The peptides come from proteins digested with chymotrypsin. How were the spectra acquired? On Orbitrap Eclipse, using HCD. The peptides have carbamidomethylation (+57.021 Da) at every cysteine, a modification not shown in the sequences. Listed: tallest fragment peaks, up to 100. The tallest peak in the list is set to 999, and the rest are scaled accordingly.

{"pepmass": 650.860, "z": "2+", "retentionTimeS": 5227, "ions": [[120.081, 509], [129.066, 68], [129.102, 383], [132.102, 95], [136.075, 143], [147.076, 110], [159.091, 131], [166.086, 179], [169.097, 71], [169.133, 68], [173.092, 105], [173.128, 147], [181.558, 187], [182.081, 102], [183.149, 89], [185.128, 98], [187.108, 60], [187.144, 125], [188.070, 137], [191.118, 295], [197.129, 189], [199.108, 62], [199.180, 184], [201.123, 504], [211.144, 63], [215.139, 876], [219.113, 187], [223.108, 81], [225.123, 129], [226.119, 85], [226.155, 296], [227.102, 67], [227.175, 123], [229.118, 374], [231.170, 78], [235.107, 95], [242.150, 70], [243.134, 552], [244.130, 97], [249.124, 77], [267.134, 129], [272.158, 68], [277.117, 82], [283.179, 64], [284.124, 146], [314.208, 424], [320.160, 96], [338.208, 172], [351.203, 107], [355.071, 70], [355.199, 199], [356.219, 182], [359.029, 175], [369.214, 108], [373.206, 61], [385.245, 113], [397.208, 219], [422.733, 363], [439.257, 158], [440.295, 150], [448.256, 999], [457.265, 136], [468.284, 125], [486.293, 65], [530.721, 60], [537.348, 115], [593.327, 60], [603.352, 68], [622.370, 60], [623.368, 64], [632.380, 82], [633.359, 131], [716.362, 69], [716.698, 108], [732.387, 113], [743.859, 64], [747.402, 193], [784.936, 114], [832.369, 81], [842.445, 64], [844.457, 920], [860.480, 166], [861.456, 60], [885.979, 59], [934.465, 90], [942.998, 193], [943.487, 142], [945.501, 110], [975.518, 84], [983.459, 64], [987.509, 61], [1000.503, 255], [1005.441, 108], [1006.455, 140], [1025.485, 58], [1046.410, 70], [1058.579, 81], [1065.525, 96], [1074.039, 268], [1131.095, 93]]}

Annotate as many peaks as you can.
166.09 y1 +F, 223.11 y2 +G, 351.20 y3 +K, 448.26 y4 +P, 632.38 y6 +AI, 747.40 y7 +N(+0.98), 844.46 y8 +P, 422.73 y8++, 945.50 y9 +T, 1058.58 y10 +L, 243.13 b2 +EI, 356.22 b3 +L, 457.27 b4 +T, 225.12 b2-H2O, 338.21 b3-H2O, 439.26 b4-H2O, 215.14 a2, 284.12 PN(+0.98)A internal, 397.21 PN(+0.98)AI internal, 120.08 immonium F

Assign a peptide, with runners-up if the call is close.
EILTPN(+0.98)AIPKGF
How sure: high

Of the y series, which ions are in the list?
y1, y2, y3, y4, y6, y7, y8, y9 and y10.